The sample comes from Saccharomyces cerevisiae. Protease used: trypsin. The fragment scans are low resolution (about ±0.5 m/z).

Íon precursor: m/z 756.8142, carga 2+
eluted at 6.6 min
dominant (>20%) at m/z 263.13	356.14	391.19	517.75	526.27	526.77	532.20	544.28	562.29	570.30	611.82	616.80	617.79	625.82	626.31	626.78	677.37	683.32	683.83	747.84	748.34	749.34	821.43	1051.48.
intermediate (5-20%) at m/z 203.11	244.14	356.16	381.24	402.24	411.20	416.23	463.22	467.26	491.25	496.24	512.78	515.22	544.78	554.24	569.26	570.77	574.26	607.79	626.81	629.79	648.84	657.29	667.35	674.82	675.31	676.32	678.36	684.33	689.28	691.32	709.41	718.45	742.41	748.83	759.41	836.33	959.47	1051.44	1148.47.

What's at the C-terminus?
Glutamate, i.e. E.

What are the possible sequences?
1. LNHPSQGSDDAQDE, fairly confident

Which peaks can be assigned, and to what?
y2: 263.13
y3: 391.19
y8: 836.33
y11: 1148.47
b6: 677.37
b8: 821.43
b10²⁺: 526.27
b12²⁺: 625.82
b13²⁺: 683.32
b5-NH3: 532.20
y10 or b10: 1051.44
precursor-H2O²⁺: 747.84